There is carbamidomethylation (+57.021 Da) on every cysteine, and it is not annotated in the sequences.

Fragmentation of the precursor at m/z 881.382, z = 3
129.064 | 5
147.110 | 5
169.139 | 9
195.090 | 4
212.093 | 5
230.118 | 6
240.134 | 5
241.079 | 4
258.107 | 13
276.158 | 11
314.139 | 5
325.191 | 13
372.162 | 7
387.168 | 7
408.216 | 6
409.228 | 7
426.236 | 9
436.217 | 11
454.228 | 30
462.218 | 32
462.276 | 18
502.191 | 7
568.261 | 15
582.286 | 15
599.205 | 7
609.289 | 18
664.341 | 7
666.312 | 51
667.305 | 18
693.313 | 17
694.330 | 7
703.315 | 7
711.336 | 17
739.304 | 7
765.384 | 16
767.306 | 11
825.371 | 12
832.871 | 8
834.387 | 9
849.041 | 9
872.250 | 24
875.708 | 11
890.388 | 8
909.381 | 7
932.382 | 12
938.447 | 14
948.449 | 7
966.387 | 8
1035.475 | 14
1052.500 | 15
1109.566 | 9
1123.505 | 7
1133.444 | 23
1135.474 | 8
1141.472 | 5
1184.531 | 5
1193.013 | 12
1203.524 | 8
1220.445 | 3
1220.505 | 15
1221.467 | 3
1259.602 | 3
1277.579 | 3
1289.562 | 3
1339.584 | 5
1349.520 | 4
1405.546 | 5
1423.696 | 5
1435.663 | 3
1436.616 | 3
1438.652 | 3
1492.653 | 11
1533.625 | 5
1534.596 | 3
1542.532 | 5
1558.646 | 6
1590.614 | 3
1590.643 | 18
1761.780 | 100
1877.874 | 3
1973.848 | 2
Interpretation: EQPVQENLNGPSESSNS[Phospho]VGFGEEK - firm, 98%
Calculated mass: 2641.1181 Da
Matched intensity: 53%
Cleavages seen: 17 of 23
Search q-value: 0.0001
Peak identities:
230.118,a2
241.079,b2-NH3
258.107,b2
276.158,y2
426.236,a4
436.217,b4-H2O
454.228,b4
462.218,y4
582.286,b5
609.289,y5
666.312,y6
693.313,b6-H2O
711.336,b6
765.384,y7
767.306,y14++
825.371,b7
834.387,y8-H3PO4
875.708,precursor-NH3+++
909.381,y17++
932.382,y8
938.447,b8
948.449,y9-H3PO4
966.387,y18++
1035.475,b9-NH3
1052.500,b9
1133.444,y10
1135.474,y21-H2O++
1193.013,y22++
1220.505,y11
1349.520,y12
1492.653,b14-NH3
1533.625,y14
1590.643,y15

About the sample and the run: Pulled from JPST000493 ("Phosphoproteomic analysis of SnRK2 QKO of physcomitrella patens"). Experimental condition: organism: Physcomitrella patens. Peptides were produced with trypsin as the protease. MS instrument: TripleTOF 5600.